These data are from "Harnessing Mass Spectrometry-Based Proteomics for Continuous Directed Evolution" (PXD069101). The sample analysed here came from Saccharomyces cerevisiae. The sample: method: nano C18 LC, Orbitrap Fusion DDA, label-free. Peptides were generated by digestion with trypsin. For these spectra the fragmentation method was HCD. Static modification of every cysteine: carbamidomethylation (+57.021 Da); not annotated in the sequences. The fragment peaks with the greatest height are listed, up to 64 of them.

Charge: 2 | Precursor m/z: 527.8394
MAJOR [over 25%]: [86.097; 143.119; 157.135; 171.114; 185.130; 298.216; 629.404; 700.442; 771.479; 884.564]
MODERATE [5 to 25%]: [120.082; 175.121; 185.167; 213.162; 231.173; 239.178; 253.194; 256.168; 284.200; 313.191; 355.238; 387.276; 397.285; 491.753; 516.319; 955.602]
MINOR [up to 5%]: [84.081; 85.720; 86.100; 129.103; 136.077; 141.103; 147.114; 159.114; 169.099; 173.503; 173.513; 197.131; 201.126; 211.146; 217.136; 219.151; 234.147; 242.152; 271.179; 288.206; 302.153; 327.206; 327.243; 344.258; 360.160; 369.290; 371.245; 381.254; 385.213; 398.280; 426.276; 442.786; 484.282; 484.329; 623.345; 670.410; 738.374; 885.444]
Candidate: VAIAALEVIR
P(correct): 99%
Not ruled out: none
Modified residues: none | Elemental formula: C48H87N13O13 | Theoretical neutral mass: 1053.6546 Da | Error: +9.1 ppm | Bond coverage: 9 of 9 | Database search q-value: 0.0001 | Protein match: Ornithine aminotransferase (CAR2, P07991) | Protein's organism: Saccharomyces cerevisiae | Neutral mass: 1053.664 Da | Order not shown by the fragments: none
Ions assigned: imm L/I (86.10) | a2 (143.12) | internal AI-CO (157.14) | b2 (171.11) | y1 (175.12) | internal AI (185.13) | internal VI-CO (185.17) | internal VI (213.16) | internal AIA (256.17) | y2-NH3 (271.18) | b3 (284.20) | y2 (288.21) | internal AIAA (327.21) | a4 (327.24) | b4 (355.24) | internal AALE (385.21) | y3 (387.28) | a5 (398.28) | b5 (426.28) | y8^2+ (442.79) | y4 (516.32) | y5 (629.40) | y6 (700.44) | y7 (771.48) | y8 (884.56) | y9 (955.60)